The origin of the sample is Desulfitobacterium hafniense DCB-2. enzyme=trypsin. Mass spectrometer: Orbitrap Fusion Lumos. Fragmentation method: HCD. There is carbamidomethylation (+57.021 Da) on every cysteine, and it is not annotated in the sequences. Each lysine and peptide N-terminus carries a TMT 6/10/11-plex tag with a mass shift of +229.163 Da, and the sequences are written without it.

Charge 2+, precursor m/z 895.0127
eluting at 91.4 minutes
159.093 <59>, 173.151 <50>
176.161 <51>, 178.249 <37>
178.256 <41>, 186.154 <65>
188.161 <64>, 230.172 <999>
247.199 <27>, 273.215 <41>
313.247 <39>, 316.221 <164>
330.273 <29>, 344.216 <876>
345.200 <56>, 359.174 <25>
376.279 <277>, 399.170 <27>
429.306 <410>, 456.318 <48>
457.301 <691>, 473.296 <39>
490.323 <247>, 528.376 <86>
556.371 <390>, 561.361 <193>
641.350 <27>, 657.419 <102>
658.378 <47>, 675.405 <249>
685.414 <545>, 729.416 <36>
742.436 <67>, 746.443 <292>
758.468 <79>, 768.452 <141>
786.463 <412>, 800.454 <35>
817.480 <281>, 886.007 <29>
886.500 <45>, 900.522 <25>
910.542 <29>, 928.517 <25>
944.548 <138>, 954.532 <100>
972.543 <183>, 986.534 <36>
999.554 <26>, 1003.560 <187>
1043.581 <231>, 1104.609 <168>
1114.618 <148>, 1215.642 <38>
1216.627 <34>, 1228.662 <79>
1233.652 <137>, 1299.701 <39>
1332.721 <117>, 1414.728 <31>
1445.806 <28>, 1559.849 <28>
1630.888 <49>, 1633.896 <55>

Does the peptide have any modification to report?
The answer is no.

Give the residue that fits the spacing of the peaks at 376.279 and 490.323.
The distance between the peaks is 114.044, which fits the residue mass of asparagine (N), 114.043.

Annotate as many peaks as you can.
159.093 W immonium
230.172 tag ion
316.221 a1
344.216 b1
359.174 int(TWA)
376.279 y1
429.306 a2
457.301 b2
473.296 y2-NH3
490.323 y2
528.376 a3
556.371 b3
561.361 y3
657.419 a4
658.378 y4-NH3
675.405 y4
685.414 b4
729.416 y5-NH3
746.443 y5
758.468 a5
768.452 b5-H2O
786.463 b5
800.454 y6-NH3
817.480 y6
886.007 prec-H2O^2
886.500 prec-NH3^2
944.548 a6
954.532 b6-H2O
972.543 b6
986.534 y7-NH3
1003.560 y7
1043.581 b7
1104.609 y8
1114.618 b8
1215.642 y9-H2O
1216.627 y9-NH3
1228.662 b9
1233.652 y9
1299.701 b10
1332.721 y10
1445.806 y11

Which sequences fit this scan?
NIVETWAANANK
How sure: very strong
Alternatives: none found

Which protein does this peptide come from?
Sulfite reductase, dissimilatory-type beta subunit (Dhaf_0253, B8G0Q2), residues 294 to 305.

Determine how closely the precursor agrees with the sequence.
theoretical_mz=895.0041; error=+9.6 ppm.

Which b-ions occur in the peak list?
b1, b2, b3, b4, b5, b6, b7, b8, b9 and b10.